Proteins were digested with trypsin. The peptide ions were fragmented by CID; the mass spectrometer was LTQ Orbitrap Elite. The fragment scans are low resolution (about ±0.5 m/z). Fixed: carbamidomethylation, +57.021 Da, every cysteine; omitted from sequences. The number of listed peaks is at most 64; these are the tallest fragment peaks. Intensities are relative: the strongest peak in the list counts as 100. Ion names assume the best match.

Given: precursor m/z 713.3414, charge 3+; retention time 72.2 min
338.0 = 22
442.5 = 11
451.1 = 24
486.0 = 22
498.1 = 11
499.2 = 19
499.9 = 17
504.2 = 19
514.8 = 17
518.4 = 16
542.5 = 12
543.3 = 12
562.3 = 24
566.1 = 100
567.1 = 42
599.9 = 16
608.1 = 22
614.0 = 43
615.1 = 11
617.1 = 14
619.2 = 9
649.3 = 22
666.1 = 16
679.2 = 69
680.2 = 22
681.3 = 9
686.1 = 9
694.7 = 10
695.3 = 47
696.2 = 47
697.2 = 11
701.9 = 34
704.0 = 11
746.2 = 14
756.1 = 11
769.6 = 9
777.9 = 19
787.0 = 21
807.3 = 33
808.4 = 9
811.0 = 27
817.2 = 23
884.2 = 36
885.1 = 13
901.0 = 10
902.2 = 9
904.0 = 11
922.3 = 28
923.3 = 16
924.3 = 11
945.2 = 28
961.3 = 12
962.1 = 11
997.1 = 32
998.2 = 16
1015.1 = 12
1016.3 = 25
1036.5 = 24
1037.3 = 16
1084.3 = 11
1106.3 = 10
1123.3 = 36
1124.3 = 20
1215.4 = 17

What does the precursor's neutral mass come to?
Taking the proton mass 1.00728 off the m/z and then multiplying by 3 gives 2137.002 Da.

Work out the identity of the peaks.
y2 338.0
y3 451.1
b9-H2O 2+ 499.2
y9 2+ 562.3
y4 566.1
y4 isotope 567.1
b12 2+ 666.1
y5 679.2
y5 isotope 680.2
a7 746.2
b7-H2O 756.1
b14 2+ 787.0
y6 807.3
y6 isotope 808.4
y13 2+ 811.0
b8-H2O 884.2
b8-H2O isotope 885.1
b16 2+ 901.0
y15 2+ 904.0
y7 922.3
y7 isotope 923.3
y16 2+ 961.3
y8 1036.5
y8 isotope 1037.3
y9 1123.3
y9 isotope 1124.3

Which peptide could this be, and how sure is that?
ESDGEKQQLSNDQIDLYR - 99%

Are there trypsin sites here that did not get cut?
Missed sites: 1, after K6.

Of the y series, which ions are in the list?
y2, y3, y4, y5, y6, y7, y8, y9, y13, y15 and y16.

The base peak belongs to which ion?
That's y4 at m/z 566.1, in other words the last 4 residues (DLYR), charge 1+.

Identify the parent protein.
Uncharacterized protein YjaH (yjaH, P32681), residues 120 to 137.